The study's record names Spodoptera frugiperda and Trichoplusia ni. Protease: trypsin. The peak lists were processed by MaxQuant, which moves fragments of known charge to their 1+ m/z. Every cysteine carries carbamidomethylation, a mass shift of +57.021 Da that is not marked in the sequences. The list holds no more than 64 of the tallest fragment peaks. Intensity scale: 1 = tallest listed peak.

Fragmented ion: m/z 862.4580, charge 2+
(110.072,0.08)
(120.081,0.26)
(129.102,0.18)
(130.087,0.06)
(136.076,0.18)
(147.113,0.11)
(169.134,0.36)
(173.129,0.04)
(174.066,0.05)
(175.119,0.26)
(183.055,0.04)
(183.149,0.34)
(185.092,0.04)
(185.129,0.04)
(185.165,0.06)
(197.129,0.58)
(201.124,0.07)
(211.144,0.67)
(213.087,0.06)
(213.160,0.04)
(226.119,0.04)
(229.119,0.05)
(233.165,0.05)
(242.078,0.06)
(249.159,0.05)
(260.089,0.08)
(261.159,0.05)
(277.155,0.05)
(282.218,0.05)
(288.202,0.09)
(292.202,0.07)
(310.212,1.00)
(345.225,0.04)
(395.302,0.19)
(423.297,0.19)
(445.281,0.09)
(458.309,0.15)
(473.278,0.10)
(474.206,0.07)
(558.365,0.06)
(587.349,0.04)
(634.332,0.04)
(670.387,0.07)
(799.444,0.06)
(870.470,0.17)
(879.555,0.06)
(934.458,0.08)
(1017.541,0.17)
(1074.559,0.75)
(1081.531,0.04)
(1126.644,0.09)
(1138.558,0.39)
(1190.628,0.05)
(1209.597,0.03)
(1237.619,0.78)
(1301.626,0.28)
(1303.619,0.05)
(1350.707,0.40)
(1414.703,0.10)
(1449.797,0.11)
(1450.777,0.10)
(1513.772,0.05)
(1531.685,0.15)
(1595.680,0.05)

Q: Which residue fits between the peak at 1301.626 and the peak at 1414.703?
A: gap=113.077; residue=leucine or isoleucine (L/I); residue mass=113.084

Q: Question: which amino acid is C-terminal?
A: R (arginine).

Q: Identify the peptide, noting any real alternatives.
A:
1. LPVLYGFAEM[+15.9949]EGLLR (confidence 0.99)

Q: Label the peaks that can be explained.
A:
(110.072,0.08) ?
(120.081,0.26) Imm-F
(129.102,0.18) ?
(130.087,0.06) ?
(136.076,0.18) Imm-Y
(147.113,0.11) ?
(169.134,0.36) int PV-CO
(173.129,0.04) ?
(174.066,0.05) ?
(175.119,0.26) y1
(183.055,0.04) ?
(183.149,0.34) a2
(185.092,0.04) ?
(185.129,0.04) ?
(185.165,0.06) int VL-CO
(197.129,0.58) int PV
(201.124,0.07) ?
(211.144,0.67) b2
(213.087,0.06) ?
(213.160,0.04) int VL
(226.119,0.04) ?
(229.119,0.05) ?
(233.165,0.05) ?
(242.078,0.06) ?
(249.159,0.05) int LY-CO
(260.089,0.08) ?
(261.159,0.05) ?
(277.155,0.05) int LY
(282.218,0.05) a3
(288.202,0.09) y2
(292.202,0.07) b3-H2O
(310.212,1.00) b3
(345.225,0.04) ?
(395.302,0.19) a4
(423.297,0.19) b4
(445.281,0.09) ?
(458.309,0.15) y4
(473.278,0.10) int PVLY
(474.206,0.07) ?
(558.365,0.06) ?
(587.349,0.04) y5
(634.332,0.04) ?
(670.387,0.07) y6-CH4SO
(799.444,0.06) ?
(870.470,0.17) y8-CH4SO
(879.555,0.06) ?
(934.458,0.08) y8
(1017.541,0.17) y9-CH4SO
(1074.559,0.75) y10-CH4SO
(1081.531,0.04) y9
(1126.644,0.09) ?
(1138.558,0.39) y10
(1190.628,0.05) ?
(1209.597,0.03) ?
(1237.619,0.78) y11-CH4SO
(1301.626,0.28) y11
(1303.619,0.05) ?
(1350.707,0.40) y12-CH4SO
(1414.703,0.10) y12
(1449.797,0.11) ?
(1450.777,0.10) ?
(1513.772,0.05) y13
(1531.685,0.15) ?
(1595.680,0.05) ?

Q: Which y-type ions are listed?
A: y1, y2, y4, y5, y8, y9, y10, y11, y12 and y13.

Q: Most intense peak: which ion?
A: m/z 310.212 is b3: the first 3 residues (LPV), charge 1+.

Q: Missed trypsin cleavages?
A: The peptide contains none.